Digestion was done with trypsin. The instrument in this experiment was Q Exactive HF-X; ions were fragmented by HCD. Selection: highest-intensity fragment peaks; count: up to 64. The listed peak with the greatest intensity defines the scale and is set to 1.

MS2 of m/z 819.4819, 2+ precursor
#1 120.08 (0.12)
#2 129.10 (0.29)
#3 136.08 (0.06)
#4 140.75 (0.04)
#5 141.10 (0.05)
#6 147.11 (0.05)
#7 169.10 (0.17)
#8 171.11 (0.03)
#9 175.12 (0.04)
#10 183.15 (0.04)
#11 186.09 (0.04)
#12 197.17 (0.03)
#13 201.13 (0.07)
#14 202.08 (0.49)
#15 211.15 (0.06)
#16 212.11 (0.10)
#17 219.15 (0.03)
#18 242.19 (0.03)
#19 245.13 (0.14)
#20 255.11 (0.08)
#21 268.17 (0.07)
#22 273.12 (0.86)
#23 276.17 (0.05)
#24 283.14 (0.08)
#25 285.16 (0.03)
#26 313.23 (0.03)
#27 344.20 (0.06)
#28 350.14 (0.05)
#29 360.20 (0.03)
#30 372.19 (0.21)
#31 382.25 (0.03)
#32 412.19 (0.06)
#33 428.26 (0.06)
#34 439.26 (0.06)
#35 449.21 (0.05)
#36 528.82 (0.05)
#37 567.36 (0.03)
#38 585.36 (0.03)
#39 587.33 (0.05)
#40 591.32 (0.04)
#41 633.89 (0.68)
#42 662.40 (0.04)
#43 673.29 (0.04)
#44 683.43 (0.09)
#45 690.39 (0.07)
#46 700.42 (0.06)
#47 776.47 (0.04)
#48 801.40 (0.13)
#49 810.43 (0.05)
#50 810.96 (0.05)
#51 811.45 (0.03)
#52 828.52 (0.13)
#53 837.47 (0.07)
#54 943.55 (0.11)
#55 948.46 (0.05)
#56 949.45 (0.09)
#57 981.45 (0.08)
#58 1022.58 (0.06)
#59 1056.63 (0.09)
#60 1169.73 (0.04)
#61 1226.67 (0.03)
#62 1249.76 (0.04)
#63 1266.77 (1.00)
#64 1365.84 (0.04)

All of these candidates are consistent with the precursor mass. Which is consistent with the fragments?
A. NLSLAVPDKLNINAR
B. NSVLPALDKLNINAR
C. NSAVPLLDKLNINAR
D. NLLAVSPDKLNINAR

The peptide is NSAVPLLDKLNINAR (C). Matched b and y ions by option: 9 for A, 10 for B, 17 for C and 8 for D.

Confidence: 0.99
Identified fragments:
175.12,y(1)
360.20,y(3)
587.33,y(5)
700.42,y(6)
828.52,y(7)
943.55,y(8)
1056.63,y(9)
528.82,y(9)(2+)
1169.73,y(10)
585.36,y(10)(2+)
1266.77,y(11)
633.89,y(11)(2+)
1365.84,y(12)
683.43,y(12)(2+)
202.08,b(2)
273.12,b(3)
372.19,b(4)
810.43,b(8)
1249.76,y(11)-17
255.11,b(3)-18
245.13,a(3)
344.20,a(4)
810.96,prec-17(2+)
171.11,int. AV
183.15,int. PL-28
186.09,int. NA
211.15,int. PL
242.19,int. KL
268.17,int. AVP
439.26,int. PLLD